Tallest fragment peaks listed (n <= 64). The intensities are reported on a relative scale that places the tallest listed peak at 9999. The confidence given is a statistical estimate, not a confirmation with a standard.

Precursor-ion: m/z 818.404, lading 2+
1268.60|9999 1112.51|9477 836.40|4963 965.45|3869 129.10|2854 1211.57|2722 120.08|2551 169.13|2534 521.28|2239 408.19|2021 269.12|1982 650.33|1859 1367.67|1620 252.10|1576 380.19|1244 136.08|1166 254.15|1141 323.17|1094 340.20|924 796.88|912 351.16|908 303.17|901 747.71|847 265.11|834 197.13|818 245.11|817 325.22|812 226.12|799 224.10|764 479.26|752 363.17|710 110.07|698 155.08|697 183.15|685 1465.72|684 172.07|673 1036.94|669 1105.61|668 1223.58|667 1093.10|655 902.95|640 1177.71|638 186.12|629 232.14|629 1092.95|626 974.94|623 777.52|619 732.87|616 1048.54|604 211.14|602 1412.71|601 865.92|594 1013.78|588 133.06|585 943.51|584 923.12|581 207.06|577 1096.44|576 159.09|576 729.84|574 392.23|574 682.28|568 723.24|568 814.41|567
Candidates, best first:
1. NGPVGVFEWEAFARG (99%)
Elemental formula: C76H106N20O21 | Calculated monoisotopic mass: 1634.7841 Da | Share of listed intensity explained: 63% | Bonds covered: 11 of 14 | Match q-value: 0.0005 | Residues the ladder does not order: N1-G2, A11-F12, R14-G15
Peak annotations:
1268.60|9999(y11) 1112.51|9477(y9) 836.40|4963(y7) 965.45|3869(y8) 129.10|2854(?) 1211.57|2722(y10) 120.08|2551(Imm-F) 169.13|2534(int PV-CO) 521.28|2239(y5) 408.19|2021(b5-NH3) 269.12|1982(b3) 650.33|1859(y6) 1367.67|1620(y12) 252.10|1576(b3-NH3) 380.19|1244(?) 136.08|1166(?) 254.15|1141(int GPV) 323.17|1094(?) 340.20|924(?) 796.88|912(?) 351.16|908(b4-NH3) 303.17|901(y3) 747.71|847(?) 265.11|834(?) 197.13|818(int PV) 245.11|817(?) 325.22|812(?) 226.12|799(?) 224.10|764(?) 479.26|752(?) 363.17|710(?) 110.07|698(?) 155.08|697(int GP) 183.15|685(?) 1465.72|684(?) 172.07|673(b2) 1036.94|669(?) 1105.61|668(?) 1223.58|667(?) 1093.10|655(?) 902.95|640(?) 1177.71|638(?) 186.12|629(?) 232.14|629(y2) 1092.95|626(?) 974.94|623(?) 777.52|619(?) 732.87|616(y13++) 1048.54|604(?) 211.14|602(?) 1412.71|601(?) 865.92|594(?) 1013.78|588(?) 133.06|585(?) 943.51|584(?) 923.12|581(?) 207.06|577(?) 1096.44|576(?) 159.09|576(Imm-W) 729.84|574(?) 392.23|574(?) 682.28|568(?) 723.24|568(?) 814.41|567(?)

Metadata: The sample was taken from Homo sapiens. Experimental condition: material: tumor tissue; clinical group: clear cell renal cell carcinoma; extract: HLA class II peptides (Tü39 and L243 immunoprecipitation). Was there a digestion step? No, the peptides were measured without protease treatment. Fragmentation was carried out by HCD, with LTQ Orbitrap as the instrument.